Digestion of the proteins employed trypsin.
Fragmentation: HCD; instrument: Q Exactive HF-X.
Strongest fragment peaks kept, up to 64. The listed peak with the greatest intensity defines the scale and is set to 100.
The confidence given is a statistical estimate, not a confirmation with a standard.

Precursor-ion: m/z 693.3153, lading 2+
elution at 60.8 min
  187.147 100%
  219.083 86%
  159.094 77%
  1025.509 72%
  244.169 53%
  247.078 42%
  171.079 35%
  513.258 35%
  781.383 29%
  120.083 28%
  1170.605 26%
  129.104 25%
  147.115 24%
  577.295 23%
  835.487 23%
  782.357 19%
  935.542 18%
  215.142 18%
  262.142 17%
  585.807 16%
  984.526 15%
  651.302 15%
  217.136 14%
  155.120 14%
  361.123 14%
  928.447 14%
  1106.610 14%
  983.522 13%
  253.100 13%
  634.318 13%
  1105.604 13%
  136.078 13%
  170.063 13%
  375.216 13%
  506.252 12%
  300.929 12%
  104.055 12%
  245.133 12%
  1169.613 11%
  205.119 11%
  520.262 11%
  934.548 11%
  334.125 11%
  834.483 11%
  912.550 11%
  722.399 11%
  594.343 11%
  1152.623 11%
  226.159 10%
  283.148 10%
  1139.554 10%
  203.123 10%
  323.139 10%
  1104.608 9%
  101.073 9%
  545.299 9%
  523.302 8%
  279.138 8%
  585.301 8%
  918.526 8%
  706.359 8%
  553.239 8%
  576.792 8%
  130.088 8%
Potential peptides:
* DMNPFFQMMPK, probability 0.99
Modifications: none
Formula: C62H92N14O16S3
Error: +13.2 ppm
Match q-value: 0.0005
Precursor neutral mass: 1384.616 Da
Annotation:
mz,ion
219.08,a2
1025.51,y8
244.17,y2
247.08,b2
513.26,y8(2+)
781.38,y6
120.08,immonium F
129.10,y1-H2O
147.12,y1
651.30,int PFFQM
361.12,b3
928.45,y7
634.32,y5
506.25,y4
104.06,immonium M
520.26,int PFFQ
226.16,y2-H2O
1139.55,y9
101.07,immonium Q
130.09,y1-NH3